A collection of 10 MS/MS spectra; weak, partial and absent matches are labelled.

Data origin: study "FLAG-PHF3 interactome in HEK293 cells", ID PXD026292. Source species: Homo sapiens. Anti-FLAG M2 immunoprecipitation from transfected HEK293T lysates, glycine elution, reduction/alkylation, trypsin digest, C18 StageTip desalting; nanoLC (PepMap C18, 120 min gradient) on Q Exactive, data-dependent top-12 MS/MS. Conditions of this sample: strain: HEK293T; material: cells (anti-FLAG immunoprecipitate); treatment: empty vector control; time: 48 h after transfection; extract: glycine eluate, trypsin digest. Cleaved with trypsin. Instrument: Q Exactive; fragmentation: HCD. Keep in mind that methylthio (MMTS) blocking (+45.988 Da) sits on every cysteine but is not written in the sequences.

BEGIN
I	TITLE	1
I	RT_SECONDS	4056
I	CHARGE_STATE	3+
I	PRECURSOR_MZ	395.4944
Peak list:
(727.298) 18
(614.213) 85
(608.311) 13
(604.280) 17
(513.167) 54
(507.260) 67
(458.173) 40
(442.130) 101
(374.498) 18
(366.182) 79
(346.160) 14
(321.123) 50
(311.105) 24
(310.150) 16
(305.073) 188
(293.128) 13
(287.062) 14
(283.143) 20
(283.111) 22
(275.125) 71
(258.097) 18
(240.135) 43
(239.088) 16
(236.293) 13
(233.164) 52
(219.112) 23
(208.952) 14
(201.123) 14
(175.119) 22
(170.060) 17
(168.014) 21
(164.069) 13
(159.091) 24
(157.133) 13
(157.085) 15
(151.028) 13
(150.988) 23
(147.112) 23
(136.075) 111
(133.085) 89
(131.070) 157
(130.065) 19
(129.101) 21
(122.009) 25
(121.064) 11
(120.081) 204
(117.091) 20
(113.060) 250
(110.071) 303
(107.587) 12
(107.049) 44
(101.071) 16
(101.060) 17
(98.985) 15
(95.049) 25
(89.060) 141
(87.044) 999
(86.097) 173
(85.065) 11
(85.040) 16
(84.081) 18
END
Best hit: M[Oxidation]YFLTAHHC
Confidence: very strong
PTMs: oxidation on M1
Precursor error: +0.1 ppm
Stretches of unproven order: M1-Y2
What each peak is: 86.097 is imm L/I, 110.071 is imm H, 120.081 is imm F, 136.075 is imm Y, 168.014 is y1+, 283.111 is a2+, 287.062 is y2-H2O+, 305.073 is y2+, 310.150 is internal-TAH, 311.105 is b2+, 346.160 is internal-AHH, 442.130 is y3+, 458.173 is b3+, 507.260 is b4-CH4SO+, 513.167 is y4+, 614.213 is y5+, 727.298 is y6+

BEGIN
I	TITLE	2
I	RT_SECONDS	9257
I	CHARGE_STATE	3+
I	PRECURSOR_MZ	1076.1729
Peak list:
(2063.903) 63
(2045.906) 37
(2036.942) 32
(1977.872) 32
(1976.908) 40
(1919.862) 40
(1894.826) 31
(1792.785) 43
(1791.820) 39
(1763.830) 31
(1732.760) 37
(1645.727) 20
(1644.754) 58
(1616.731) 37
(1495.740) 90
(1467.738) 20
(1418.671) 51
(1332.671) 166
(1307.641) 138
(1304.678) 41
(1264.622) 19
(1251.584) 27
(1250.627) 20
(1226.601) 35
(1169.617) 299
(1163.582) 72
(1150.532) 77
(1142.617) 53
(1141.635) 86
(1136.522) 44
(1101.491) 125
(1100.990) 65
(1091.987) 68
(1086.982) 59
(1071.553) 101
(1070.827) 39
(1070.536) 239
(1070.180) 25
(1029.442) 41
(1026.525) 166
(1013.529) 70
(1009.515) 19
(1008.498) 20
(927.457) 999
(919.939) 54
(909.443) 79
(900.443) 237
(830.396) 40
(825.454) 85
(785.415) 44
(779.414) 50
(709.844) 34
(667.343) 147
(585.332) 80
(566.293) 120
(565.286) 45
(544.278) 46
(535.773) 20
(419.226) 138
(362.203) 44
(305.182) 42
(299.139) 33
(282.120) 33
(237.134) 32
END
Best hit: ISRVEAEDVGVYYCAN[Deamidated]LQELPYTFGGGTK
Confidence: moderate
Runners-up: ISRVEAEDVGVYYCANLQ[Deamidated]ELPYTFGGGTK [very weak]
What each peak is, taking the likeliest candidate: 305.182 is y3+, 362.203 is y4+, 419.226 is y5+, 566.293 is y6+, 585.332 is b5+, 667.343 is y7+, 785.415 is b7+, 900.443 is b8+, 909.443 is y9-H2O+, 927.457 is y9+, 1070.180 is precursor-H2O+++, 1150.532 is b20++

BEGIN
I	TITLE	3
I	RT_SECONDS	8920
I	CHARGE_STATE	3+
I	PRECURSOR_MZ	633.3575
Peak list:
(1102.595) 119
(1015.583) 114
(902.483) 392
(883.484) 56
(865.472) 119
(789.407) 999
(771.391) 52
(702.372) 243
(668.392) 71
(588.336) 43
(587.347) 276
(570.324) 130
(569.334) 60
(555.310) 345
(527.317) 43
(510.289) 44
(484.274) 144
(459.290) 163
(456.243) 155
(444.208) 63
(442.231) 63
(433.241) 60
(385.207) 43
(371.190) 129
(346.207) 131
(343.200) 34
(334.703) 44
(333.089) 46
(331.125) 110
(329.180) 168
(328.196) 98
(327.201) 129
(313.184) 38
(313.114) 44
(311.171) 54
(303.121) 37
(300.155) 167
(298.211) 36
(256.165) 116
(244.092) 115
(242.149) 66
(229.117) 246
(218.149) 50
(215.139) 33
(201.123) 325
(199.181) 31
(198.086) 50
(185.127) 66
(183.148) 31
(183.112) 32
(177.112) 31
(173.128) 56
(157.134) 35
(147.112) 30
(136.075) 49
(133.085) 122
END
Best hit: VEAALALQSLISN[Deamidated]QIQAK
Confidence: very strong
PTMs: deamidation on N13
Precursor error: -0.7 ppm
Stretches of unproven order: V1-E2
What each peak is: 147.112 is y1+, 157.134 is internal-AL-CO, 185.127 is internal-AL, 201.123 is a2+, 218.149 is y2+, 229.117 is b2+, 242.149 is internal-LQ, 244.092 is internal-N[Deamidated]Q, 256.165 is internal-AAL, 298.211 is internal-LAL, 300.155 is b3+, 313.114 is internal-SN[Deamidated]Q-H2O, 313.184 is internal-ALQ, 327.201 is internal-AALA, 328.196 is y3-H2O+, 329.180 is y3-NH3+, 331.125 is internal-SN[Deamidated]Q, 346.207 is y3+, 371.190 is b4+, 385.207 is internal-EAAL, 444.208 is internal-ISN[Deamidated]Q, 459.290 is y4+, 484.274 is b5+, 527.317 is a6+, 555.310 is b6+, 570.324 is y5-NH3+, 587.347 is y5+, 668.392 is b7+, 702.372 is y6+, 771.391 is y7-H2O+, 789.407 is y7+, 865.472 is b9-H2O+, 883.484 is b9+, 902.483 is y8+, 1015.583 is y9+, 1102.595 is y10+

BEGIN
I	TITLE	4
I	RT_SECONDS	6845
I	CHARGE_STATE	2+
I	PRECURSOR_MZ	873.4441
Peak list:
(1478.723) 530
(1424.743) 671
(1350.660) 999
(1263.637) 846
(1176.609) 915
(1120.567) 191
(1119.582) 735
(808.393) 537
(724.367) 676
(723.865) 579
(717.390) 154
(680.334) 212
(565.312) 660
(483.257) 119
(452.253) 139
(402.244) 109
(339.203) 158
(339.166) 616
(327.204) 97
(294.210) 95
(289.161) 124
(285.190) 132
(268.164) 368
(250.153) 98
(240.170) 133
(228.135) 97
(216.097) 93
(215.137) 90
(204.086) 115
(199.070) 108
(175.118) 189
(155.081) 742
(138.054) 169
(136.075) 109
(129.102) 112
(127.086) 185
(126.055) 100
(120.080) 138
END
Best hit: GPIQSSGPTIQDYLNR
Confidence: very strong
PTMs: none
Precursor error: -0.4 ppm
Stretches of unproven order: G1-P2, T9-I10
What each peak is: 127.086 is a2+, 136.075 is imm Y, 155.081 is b2+, 175.118 is y1+, 215.137 is internal-TI, 216.097 is internal-QS, 228.135 is internal-LN, 240.170 is a3+, 250.153 is b3-H2O+, 268.164 is b3+, 289.161 is y2+, 339.203 is internal-PIQ, 402.244 is y3+, 483.257 is b5+, 565.312 is y4+, 680.334 is y5+, 724.367 is b8+, 808.393 is y6+, 1119.582 is y9+, 1176.609 is y10+, 1263.637 is y11+, 1350.660 is y12+, 1478.723 is y13+

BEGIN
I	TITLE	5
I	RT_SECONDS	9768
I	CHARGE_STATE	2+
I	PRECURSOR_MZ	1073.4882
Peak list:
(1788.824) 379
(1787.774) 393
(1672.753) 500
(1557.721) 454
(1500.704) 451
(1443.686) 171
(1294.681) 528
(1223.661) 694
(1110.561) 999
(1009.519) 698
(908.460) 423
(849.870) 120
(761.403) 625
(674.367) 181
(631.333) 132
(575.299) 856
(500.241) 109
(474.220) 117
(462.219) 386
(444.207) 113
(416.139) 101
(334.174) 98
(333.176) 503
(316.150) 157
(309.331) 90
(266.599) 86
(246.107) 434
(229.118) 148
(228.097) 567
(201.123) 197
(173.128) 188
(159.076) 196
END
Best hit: SASLDN[Deamidated]GGCALTTFSVLEGEK
Confidence: strong
PTMs: deamidation on N6
Precursor error: +0.6 ppm
Stretches of unproven order: S1-A2, G19-K21
What each peak is: 159.076 is b2+, 173.128 is internal-SL-CO, 201.123 is internal-SL, 228.097 is b3-H2O+, 229.118 is internal-LD, 246.107 is b3+, 316.150 is y3-NH3+, 333.176 is y3+, 334.174 is internal-FSV, 444.207 is y4-H2O+, 462.219 is y4+, 474.220 is b5+, 575.299 is y5+, 674.367 is y6+, 761.403 is y7+, 908.460 is y8+, 1009.519 is y9+, 1110.561 is y10+, 1223.661 is y11+, 1294.681 is y12+, 1443.686 is y13+, 1500.704 is y14+, 1557.721 is y15+, 1672.753 is y16+, 1787.774 is y17+

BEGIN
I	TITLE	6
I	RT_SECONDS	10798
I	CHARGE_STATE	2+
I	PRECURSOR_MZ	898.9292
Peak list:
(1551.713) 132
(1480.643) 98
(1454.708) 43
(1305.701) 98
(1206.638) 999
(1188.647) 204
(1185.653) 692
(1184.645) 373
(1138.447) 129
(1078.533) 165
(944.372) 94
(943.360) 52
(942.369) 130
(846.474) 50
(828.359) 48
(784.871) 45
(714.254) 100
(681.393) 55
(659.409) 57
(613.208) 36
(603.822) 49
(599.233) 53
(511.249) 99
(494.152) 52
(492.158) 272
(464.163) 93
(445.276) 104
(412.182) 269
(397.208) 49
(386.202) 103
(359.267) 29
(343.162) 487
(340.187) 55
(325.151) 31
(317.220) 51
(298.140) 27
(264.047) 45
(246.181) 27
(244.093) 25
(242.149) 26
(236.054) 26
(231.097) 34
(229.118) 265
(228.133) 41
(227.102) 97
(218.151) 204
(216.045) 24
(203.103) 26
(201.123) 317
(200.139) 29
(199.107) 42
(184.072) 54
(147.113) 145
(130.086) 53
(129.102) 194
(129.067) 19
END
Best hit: DLNCVPEIADTLGAVAK with a sodium ion in place of a proton (+21.982 Da); the site is not settled
Confidence: strong
What each peak is: 129.067 is internal-GA, 129.102 is y1-H2O+, 130.086 is y1-NH3+, 147.113 is y1+, 200.139 is y2-H2O+, 201.123 is a2+, 218.151 is y2+, 228.133 is internal-LN, 229.118 is b2+, 236.054 is internal-NC-CO, 242.149 is internal-LGA, 264.047 is internal-NC, 317.220 is y3+, 325.151 is b3-H2O+, 343.162 is b3+, 445.276 is y5+, 464.163 is a4+, 492.158 is b4+, 603.822 is y12++, 659.409 is y7+, 784.871 is y15++, 1138.447 is b10+, 1206.638 is y12+, 1305.701 is y13+, 1454.708 is y14+, 1480.643 is b14+, 1551.713 is y15-NH3+

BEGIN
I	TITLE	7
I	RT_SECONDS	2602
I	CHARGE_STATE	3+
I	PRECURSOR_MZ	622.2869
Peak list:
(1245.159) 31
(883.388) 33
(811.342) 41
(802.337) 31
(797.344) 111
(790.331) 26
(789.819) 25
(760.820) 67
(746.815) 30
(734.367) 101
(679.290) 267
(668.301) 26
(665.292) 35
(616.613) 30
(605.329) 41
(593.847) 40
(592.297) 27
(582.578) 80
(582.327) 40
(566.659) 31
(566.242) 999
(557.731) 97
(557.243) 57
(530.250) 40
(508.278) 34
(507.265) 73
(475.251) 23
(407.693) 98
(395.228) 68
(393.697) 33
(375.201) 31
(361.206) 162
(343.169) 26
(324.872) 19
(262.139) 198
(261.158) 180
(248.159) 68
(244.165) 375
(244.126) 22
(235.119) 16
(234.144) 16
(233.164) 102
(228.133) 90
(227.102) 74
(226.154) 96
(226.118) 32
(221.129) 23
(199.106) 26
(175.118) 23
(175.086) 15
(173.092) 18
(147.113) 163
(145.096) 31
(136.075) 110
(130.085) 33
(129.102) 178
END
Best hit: RNREEEW[Oxidation]DPEYTPK
Confidence: moderate
What each peak is: 129.102 is y1-H2O+, 130.085 is y1-NH3+, 136.075 is imm Y, 147.113 is y1+, 199.106 is internal-TP, 226.154 is y2-H2O+, 227.102 is internal-PE, 244.165 is y2+, 343.169 is b5++, 407.693 is b6++, 508.278 is y4+, 557.243 is b8-H2O++, 557.731 is b8-NH3++, 566.242 is b8++, 616.613 is precursor-NH3+++, 668.301 is b5-NH3+, 679.290 is b10++, 734.367 is y6+, 760.820 is b11++, 797.344 is b6-NH3+, 802.337 is b12-H2O++, 811.342 is b12++

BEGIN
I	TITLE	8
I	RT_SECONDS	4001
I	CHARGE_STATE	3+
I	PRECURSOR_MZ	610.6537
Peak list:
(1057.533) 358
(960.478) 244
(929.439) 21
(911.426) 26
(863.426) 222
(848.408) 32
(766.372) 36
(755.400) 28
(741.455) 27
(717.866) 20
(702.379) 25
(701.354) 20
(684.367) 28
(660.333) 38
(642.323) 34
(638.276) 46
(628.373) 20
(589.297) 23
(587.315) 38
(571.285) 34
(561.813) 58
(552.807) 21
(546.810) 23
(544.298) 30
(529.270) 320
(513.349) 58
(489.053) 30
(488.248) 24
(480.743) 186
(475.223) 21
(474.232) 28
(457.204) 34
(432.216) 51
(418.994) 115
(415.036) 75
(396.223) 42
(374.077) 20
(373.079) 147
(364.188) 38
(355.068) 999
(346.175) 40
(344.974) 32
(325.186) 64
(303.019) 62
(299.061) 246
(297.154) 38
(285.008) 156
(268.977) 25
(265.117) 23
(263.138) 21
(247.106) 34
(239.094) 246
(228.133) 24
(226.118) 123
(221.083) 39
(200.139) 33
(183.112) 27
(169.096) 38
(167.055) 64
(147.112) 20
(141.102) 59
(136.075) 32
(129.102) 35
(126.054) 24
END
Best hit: APQVYTIPPPKEQM[Dioxidation]AK
Confidence: strong
PTMs: dioxidation on M14
Precursor error: -0.0 ppm
Stretches of unproven order: A1-P2, Y5-T6, E12-A15
What each peak is: 129.102 is y1-H2O+, 136.075 is imm Y, 141.102 is a2+, 147.112 is y1+, 169.096 is b2+, 200.139 is y2-H2O+, 297.154 is b3+, 325.186 is internal-PQV, 346.175 is internal-VYT-H2O, 364.188 is internal-VYT, 396.223 is b4+, 432.216 is y7++, 480.743 is y8++, 488.248 is internal-PQVY, 529.270 is y9++, 589.297 is internal-PQVYT, 638.276 is y5+, 642.323 is b6-H2O+, 660.333 is b6+, 702.379 is internal-PQVYTI, 717.866 is y12++, 755.400 is b7-H2O+, 766.372 is y6+, 863.426 is y7+, 960.478 is y8+, 1057.533 is y9+

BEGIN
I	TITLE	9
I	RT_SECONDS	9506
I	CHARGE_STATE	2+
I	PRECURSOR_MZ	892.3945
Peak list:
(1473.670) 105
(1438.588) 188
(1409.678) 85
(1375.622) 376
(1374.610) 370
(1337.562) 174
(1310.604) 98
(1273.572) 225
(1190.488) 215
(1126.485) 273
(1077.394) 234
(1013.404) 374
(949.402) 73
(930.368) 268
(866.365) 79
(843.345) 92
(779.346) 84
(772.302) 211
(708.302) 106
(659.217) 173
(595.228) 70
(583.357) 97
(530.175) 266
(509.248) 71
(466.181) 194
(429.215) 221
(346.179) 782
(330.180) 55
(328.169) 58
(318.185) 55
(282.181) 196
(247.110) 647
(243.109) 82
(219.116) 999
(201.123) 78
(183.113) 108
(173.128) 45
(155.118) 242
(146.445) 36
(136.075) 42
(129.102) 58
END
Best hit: M[Oxidation]VVTFLM[Dioxidation]SALESMCK
Confidence: very weak
Runners-up: M[Oxidation]VVTFLMSALESM[Dioxidation]CK [very weak]
Same sequence; the site is what is uncertain.
What each peak is, taking the likeliest candidate: 129.102 is y1-H2O+, 173.128 is internal-VT-CO, 183.113 is b2-CH4SO+, 201.123 is internal-VT, 219.116 is a2+, 247.110 is b2+, 282.181 is b3-CH4SO+, 318.185 is a3+, 328.169 is b3-H2O+, 346.179 is b3+, 429.215 is b4-H2O+, 1077.394 is y9+, 1190.488 is y10+, 1337.562 is y11+, 1438.588 is y12+

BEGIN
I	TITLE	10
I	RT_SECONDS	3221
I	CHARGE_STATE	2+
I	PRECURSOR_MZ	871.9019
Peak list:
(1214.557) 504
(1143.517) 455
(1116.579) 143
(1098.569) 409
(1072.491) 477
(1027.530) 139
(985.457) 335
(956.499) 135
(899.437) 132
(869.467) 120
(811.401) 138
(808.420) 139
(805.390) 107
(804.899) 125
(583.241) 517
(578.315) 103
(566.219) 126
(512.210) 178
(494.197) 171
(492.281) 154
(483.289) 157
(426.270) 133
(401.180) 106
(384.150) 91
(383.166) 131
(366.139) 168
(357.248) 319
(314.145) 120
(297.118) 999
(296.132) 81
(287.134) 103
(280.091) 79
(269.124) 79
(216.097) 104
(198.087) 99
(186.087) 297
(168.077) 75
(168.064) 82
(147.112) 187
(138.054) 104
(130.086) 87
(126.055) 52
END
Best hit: QGQSQAASSSSVTS[Phospho]PIK
Confidence: strong
PTMs: phosphorylation on S14
Precursor error: +0.5 ppm
Stretches of unproven order: Q1-G2, S11-S14, P15-I16
What each peak is: 130.086 is y1-NH3+, 147.112 is y1+, 168.077 is b2-H2O+, 186.087 is b2+, 198.087 is internal-QS-H2O, 216.097 is internal-QS, 269.124 is internal-SQA-H2O, 287.134 is internal-SQA, 296.132 is b3-H2O+, 297.118 is b3-NH3+, 314.145 is b3+, 357.248 is y3+, 383.166 is b4-H2O+, 384.150 is b4-NH3+, 401.180 is b4+, 426.270 is y4-H3PO4+, 512.210 is b5-NH3+, 583.241 is b6-NH3+, 811.401 is y7+, 985.457 is y9+, 1072.491 is y10+, 1116.579 is y12-H3PO4+, 1143.517 is y11+, 1214.557 is y12+